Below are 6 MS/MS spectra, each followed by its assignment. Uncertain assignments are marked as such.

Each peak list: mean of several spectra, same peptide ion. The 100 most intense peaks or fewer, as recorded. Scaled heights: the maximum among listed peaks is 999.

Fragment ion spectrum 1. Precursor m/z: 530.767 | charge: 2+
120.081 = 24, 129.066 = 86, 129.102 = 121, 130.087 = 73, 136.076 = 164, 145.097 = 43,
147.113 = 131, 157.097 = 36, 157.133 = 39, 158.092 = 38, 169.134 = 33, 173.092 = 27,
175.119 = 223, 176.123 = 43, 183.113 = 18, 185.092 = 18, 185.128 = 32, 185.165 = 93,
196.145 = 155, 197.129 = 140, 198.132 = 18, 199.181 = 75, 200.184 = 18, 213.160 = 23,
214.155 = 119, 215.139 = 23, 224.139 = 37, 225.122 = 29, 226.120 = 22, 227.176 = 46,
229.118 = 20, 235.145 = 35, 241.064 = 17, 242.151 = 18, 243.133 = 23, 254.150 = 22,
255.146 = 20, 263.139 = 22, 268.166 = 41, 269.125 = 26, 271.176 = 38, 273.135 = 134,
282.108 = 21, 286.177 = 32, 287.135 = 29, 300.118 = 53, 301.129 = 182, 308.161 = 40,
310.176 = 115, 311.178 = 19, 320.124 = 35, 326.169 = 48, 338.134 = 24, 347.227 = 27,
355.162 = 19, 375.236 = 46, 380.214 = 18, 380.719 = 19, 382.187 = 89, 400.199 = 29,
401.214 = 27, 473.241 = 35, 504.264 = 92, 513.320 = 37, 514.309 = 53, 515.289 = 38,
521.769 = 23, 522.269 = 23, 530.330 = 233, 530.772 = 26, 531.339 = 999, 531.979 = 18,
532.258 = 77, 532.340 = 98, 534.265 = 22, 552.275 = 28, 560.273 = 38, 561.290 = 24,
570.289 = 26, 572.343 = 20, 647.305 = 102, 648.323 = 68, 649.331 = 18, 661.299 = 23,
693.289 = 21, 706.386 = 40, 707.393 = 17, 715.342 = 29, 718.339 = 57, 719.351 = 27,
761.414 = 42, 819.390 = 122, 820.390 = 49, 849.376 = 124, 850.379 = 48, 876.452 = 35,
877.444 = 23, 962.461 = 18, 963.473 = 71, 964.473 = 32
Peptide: PSDLSADSIR
Confidence in the match: 99%
Mods: none | Chemical formula: C43H73N13O18
Matched peaks:
- 157.097: a2
- 158.092: y1-NH3
- 175.119: y1
- 176.123: y1 M+1
- 185.092: b2
- 271.176: y2-NH3
- 282.108: b3-H2O
- 300.118: b3
- 375.236: y3
- 473.241: y4-NH3
- 530.772: precursor^2+
- 761.414: y7
- 963.473: y9
- 964.473: y9 M+1

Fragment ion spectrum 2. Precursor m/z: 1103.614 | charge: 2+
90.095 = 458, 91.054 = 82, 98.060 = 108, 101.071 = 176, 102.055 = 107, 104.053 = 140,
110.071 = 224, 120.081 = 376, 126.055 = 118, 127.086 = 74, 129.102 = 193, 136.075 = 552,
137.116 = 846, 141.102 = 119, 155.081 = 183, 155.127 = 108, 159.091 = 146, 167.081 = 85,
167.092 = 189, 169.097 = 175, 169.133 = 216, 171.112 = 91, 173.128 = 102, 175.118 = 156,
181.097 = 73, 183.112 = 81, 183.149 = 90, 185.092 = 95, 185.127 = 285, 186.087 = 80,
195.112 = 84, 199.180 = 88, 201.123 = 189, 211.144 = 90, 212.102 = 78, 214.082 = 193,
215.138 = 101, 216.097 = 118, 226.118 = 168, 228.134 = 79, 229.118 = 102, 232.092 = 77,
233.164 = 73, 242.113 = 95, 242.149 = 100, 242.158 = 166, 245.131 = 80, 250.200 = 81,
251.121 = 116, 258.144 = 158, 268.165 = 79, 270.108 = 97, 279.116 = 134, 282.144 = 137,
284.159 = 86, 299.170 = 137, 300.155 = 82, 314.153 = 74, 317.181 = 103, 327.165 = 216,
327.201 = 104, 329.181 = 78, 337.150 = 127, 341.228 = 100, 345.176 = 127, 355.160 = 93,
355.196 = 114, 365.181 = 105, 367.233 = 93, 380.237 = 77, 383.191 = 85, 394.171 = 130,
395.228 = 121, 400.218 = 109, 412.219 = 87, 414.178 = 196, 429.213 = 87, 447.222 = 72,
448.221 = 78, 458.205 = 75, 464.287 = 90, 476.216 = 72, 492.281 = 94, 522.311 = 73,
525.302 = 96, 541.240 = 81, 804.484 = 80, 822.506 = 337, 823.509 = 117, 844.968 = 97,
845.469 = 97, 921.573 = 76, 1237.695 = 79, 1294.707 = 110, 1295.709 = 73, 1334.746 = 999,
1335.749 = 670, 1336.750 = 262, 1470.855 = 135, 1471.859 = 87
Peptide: GSSLMFLK(+8)PGMQVPVSQLIR(+10)
Confidence in the match: 90%
Mods: a heavy SILAC label on K8 and a heavy SILAC label on R20 | Chemical formula: C86[13C]12H166N20[15N]6O26S2
Matched peaks:
- 101.071: Q immonium
- 104.053: M immonium
- 120.081: F immonium
- 185.127: y1
- 214.082: b3-H2O
- 232.092: b3
- 284.159: int. PVS
- 317.181: a4
- 327.165: b4-H2O
- 329.181: int. SQL
- 345.176: b4
- 412.219: int. PVSQ
- 414.178: int. PGMQ
- 448.221: a5
- 458.205: b5-H2O
- 476.216: b5
- 525.302: int. PVSQL
- 822.506: y7
- 823.509: y7 M+1
- 921.573: y8
- 1237.695: y11
- 1334.746: y12
- 1335.749: y12 M+1
- 1336.750: y12 M+2
- 1470.855: y13
- 1471.859: y13 M+1

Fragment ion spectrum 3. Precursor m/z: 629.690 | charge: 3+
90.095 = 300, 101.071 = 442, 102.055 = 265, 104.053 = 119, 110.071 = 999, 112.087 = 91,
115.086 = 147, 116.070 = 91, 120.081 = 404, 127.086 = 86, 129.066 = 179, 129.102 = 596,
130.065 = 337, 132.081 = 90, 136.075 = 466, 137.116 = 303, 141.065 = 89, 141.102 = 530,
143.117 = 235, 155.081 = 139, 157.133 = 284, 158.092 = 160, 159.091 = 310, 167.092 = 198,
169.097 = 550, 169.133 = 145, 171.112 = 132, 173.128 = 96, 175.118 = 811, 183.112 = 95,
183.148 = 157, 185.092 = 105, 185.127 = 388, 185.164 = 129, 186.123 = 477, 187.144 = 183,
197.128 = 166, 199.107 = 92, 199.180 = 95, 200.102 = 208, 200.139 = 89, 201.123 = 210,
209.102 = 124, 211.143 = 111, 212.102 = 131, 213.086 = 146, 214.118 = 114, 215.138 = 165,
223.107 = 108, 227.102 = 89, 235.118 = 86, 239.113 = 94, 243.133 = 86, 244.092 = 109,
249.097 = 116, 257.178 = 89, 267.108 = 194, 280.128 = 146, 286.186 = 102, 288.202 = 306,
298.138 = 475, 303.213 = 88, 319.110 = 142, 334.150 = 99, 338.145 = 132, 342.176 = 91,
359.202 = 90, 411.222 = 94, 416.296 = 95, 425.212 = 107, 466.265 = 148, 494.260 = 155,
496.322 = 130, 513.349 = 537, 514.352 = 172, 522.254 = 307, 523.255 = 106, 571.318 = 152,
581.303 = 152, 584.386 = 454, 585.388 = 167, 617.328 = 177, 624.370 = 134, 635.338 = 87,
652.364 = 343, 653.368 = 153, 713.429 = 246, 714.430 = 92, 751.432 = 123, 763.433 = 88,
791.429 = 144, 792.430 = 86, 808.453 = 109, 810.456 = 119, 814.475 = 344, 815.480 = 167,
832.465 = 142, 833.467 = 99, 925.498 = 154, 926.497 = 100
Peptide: QLEK(diox)I(diox)VGLQTEAPLKR
Confidence in the match: 99%
Mods: dioxidation on K4 and dioxidation on I5 | Chemical formula: C81H143N23O28
Matched peaks:
- 101.071: a1
- 102.055: E immonium
- 112.087: R-NH3 immonium
- 158.092: y1-NH3
- 175.118: y1
- 200.139: y3-NH3^2+
- 257.178: y4^2+
- 280.128: int. EAP-H2O
- 286.186: y2-NH3
- 298.138: int. EAP
- 303.213: y2
- 411.222: int. EAPL
- 416.296: y3
- 496.322: y4-NH3
- 513.349: y4
- 514.352: y4 M+1
- 584.386: y5
- 585.388: y5 M+1
- 713.429: y6
- 714.430: y6 M+1
- 814.475: y7
- 815.480: y7 M+1

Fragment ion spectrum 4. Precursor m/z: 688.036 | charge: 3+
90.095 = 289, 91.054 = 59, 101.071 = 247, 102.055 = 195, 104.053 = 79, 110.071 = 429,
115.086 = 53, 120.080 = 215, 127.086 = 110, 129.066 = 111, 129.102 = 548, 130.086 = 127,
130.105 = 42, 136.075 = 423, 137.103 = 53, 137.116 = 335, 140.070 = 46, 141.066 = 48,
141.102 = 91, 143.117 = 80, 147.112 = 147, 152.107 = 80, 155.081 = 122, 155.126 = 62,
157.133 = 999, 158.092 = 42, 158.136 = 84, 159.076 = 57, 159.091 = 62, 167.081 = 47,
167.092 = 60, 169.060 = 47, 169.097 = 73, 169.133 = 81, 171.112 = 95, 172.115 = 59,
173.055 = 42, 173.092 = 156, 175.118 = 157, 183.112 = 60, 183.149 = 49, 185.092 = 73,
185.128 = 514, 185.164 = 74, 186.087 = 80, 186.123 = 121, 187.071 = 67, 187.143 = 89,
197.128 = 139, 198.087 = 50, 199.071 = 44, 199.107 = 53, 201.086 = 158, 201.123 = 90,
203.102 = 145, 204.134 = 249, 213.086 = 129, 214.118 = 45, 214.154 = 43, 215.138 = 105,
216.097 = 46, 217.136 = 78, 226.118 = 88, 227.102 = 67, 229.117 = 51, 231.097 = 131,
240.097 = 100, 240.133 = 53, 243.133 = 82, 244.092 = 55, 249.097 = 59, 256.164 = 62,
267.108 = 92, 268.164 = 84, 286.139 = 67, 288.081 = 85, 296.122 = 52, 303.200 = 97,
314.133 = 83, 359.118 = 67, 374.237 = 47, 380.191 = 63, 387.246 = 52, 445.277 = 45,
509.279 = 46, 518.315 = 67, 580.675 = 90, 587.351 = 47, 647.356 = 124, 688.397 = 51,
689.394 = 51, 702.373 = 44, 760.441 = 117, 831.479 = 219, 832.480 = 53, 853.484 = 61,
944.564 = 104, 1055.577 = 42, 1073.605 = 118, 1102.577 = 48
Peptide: AIAEQLK(carb)YTGNKDAAAAVGK
Confidence in the match: 60%
Lower-ranked matches: AIAEQLKYTGNK(carb)DAAAAVGK 40%
Positional isomers that this scan does not fully resolve.
Matched peaks, assuming the first:
- 101.071: Q immonium
- 102.055: E immonium
- 129.102: y1-H2O
- 130.086: y1-NH3
- 130.105: y1-H2O M+1
- 136.075: Y immonium
- 147.112: y1
- 152.107: y3^2+
- 157.133: a2
- 158.136: a2 M+1
- 185.128: b2
- 186.123: y2-H2O
- 204.134: y2
- 214.118: int. AAA
- 256.164: b3
- 303.200: y3
- 374.237: y4
- 445.277: y5
- 587.351: y7
- 702.373: y8
- 1102.577: y12

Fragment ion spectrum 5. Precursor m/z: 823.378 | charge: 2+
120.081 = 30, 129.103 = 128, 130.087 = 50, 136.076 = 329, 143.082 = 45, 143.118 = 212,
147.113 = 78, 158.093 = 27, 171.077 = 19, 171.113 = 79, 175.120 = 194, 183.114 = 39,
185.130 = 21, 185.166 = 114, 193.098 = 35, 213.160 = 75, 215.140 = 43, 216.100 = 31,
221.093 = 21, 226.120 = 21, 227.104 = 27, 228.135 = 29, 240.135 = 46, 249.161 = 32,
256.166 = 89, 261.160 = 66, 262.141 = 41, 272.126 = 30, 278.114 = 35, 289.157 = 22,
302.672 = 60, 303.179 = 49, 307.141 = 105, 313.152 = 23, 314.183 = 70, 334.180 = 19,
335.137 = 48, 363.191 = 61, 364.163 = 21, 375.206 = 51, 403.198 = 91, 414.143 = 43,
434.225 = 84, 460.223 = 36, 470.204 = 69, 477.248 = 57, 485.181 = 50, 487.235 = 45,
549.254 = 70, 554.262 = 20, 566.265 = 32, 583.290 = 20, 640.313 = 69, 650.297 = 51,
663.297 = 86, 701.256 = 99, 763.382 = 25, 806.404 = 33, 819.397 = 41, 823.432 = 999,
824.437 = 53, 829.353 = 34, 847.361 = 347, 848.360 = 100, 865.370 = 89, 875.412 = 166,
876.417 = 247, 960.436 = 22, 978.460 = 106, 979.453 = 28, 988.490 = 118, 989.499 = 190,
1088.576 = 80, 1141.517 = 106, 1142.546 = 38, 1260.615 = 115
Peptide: GLGGGYYLW(ox)NDATDK
Confidence in the match: 99%
Mods: oxidation on W9 | Chemical formula: C74H104N18O25
Matched peaks:
- 129.103: y1-H2O
- 130.087: y1-NH3
- 136.076: Y immonium
- 143.118: a2
- 147.113: y1
- 171.113: b2
- 228.135: b3
- 262.141: y2
- 278.114: int. GGY
- 335.137: int. GGGY
- 363.191: y3
- 434.225: y4
- 487.235: b6-H2O
- 549.254: y5
- 650.297: b7-H2O
- 663.297: y6
- 763.382: b8-H2O
- 847.361: y7-H2O
- 848.360: y7-H2O M+1
- 865.370: y7
- 960.436: y8-H2O
- 978.460: y8
- 979.453: y8 M+1
- 1141.517: y9

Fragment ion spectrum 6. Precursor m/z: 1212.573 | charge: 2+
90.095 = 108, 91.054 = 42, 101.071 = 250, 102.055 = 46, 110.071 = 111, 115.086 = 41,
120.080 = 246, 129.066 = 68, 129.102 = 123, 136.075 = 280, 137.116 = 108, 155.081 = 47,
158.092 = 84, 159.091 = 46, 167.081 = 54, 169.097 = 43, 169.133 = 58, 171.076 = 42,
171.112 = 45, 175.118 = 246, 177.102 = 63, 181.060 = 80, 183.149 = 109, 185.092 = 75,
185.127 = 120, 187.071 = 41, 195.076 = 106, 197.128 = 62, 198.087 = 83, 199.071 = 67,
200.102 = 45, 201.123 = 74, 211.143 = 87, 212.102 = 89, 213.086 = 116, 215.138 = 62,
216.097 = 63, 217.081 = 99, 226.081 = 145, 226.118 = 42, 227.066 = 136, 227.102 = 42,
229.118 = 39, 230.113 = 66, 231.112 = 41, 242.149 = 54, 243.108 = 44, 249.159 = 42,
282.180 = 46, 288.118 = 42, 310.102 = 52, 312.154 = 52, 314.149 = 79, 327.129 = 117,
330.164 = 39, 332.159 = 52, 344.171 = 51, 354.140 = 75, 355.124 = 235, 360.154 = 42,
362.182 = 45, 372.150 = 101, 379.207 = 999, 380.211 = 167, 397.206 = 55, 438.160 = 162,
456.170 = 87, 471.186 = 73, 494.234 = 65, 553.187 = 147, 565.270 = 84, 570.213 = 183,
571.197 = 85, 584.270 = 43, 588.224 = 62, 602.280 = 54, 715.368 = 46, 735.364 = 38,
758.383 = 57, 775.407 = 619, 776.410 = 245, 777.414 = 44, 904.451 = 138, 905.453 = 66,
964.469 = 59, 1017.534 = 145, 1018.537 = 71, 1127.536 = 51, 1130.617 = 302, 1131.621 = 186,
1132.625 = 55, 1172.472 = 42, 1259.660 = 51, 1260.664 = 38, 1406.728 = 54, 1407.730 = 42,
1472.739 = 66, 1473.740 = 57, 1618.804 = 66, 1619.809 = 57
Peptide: QDQTDIEM(cam)FELLEPIADGFR
Confidence in the match: 98%
Mods: carbamidomethylation on M8 | Chemical formula: C106H162N26O37S
Matched peaks:
- 101.071: a1
- 102.055: E immonium
- 120.080: F immonium
- 158.092: y1-NH3
- 175.118: y1
- 183.149: int. PI-CO
- 185.127: int. IA
- 187.071: int. AD
- 199.071: int. TD-H2O
- 201.123: int. DI-CO
- 211.143: int. PI
- 212.102: int. QT-H2O
- 216.097: a2
- 217.081: int. TD
- 226.081: b2-H2O
- 227.066: b2-NH3
- 227.102: int. EP
- 229.118: int. DI
- 230.113: int. QT
- 282.180: int. PIA
- 312.154: int. TDI-H2O
- 330.164: int. TDI
- 354.140: b3-H2O
- 355.124: b3-NH3
- 362.182: y3-NH3
- 372.150: b3
- 379.207: y3
- 380.211: y3 M+1
- 397.206: int. PIAD
- 456.170: b4-NH3
- 494.234: y4
- 565.270: y5
- 570.213: b5-H2O
- 571.197: b5-NH3
- 588.224: b5
- 758.383: y7-NH3
- 775.407: y7
- 776.410: y7 M+1
- 777.414: y7 M+2
- 904.451: y8
- 905.453: y8 M+1
- 1017.534: y9
- 1018.537: y9 M+1
- 1130.617: y10
- 1131.621: y10 M+1
- 1132.625: y10 M+2
- 1259.660: y11
- 1260.664: y11 M+1
- 1406.728: y12
- 1407.730: y12 M+1

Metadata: Organism: Escherichia coli. The fragments were produced by HCD.